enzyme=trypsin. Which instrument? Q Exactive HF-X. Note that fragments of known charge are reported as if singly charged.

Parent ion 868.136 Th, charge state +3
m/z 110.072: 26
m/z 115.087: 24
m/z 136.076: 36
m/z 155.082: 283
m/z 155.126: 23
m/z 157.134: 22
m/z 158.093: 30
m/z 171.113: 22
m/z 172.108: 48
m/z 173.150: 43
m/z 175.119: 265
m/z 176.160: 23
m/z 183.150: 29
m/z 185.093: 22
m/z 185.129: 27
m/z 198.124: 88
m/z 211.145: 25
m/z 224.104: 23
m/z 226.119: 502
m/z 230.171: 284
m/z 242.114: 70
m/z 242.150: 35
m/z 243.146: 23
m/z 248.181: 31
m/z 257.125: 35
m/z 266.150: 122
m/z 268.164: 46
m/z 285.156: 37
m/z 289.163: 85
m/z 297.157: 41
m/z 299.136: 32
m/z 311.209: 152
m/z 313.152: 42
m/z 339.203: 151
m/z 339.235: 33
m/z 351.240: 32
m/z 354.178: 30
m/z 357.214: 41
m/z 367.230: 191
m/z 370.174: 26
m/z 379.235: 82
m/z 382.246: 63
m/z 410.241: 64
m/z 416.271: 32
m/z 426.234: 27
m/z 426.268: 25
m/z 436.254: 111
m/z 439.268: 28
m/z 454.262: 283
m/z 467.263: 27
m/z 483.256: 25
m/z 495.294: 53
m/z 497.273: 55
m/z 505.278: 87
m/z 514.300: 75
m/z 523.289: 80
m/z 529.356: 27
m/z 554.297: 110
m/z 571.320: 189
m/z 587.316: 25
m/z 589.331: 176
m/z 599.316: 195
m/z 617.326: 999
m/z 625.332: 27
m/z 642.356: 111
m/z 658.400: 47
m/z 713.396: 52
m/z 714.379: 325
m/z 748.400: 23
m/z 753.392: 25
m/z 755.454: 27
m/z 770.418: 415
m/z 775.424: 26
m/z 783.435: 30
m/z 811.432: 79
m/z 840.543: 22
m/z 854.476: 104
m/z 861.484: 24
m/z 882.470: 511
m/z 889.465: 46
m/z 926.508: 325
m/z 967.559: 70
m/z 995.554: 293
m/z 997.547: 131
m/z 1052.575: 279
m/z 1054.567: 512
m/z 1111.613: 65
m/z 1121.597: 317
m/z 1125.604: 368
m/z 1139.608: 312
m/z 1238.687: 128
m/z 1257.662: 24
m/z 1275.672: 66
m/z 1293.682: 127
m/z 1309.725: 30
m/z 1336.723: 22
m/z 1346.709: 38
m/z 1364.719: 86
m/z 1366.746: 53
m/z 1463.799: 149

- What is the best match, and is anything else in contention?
  [TMT6plex]-HSYPPALGSPGALAGAGVGAAGPLER (high)

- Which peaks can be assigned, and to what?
  y1 = 175.119 | y4 = 514.300 | y5 = 571.320 | y6 = 642.356 | y7 = 713.396 | y8 = 770.418 | y10 = 926.508 | y11 = 997.547 | y12 = 1054.567 | y13 = 1125.604 | y14 = 1238.687 | y15 = 1309.725 | y16 = 1366.746 | y17 = 1463.799 | b1 = 367.230 | b2 = 454.262 | b3 = 617.326 | b4 = 714.379 | b5 = 811.432 | b6 = 882.470 | b7 = 995.554 | b8 = 1052.575 | b9 = 1139.608 | b11 = 1293.682 | b12 = 1364.719 | y1-17 = 158.093 | y4-17 = 497.273 | y5-17 = 554.297 | y6-17 = 625.332 | y8-17 = 753.392 | b2-18 = 436.254 | b3-18 = 599.316 | b9-18 = 1121.597 | b11-18 = 1275.672 | b12-18 = 1346.709 | a1 = 339.235 | a2 = 426.268 | a3 = 589.331 | a5 = 783.435 | a6 = 854.476 | a7 = 967.559 | a9 = 1111.613 | a12 = 1336.723 | internal-PG = 155.082 | internal-AL-28 = 157.134 | internal-LG = 171.113 | internal-PL-28 = 183.150 | internal-SP = 185.093 | internal-AL = 185.129 | internal-PL = 211.145 | internal-GSP-18 = 224.104 | internal-PGA = 226.119 | internal-GSP = 242.114 | internal-ALG = 242.150 | internal-AGAG = 257.125 | internal-PPA = 266.150 | internal-GPL = 268.164 | internal-GAGV = 285.156 | internal-AAGP = 297.157 | internal-GSPG = 299.136 | internal-SPGA = 313.152 | internal-PALG = 339.203 | internal-PPAL = 379.235 | internal-PGALA = 410.241 | internal-PALGS = 426.234 | internal-PGALAG = 467.263 | internal-PPALGS = 523.289 | immonium H = 110.072 | immonium Y = 136.076 | tag ion = 230.171

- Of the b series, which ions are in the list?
  b1, b2, b3, b4, b5, b6, b7, b8, b9, b11 and b12.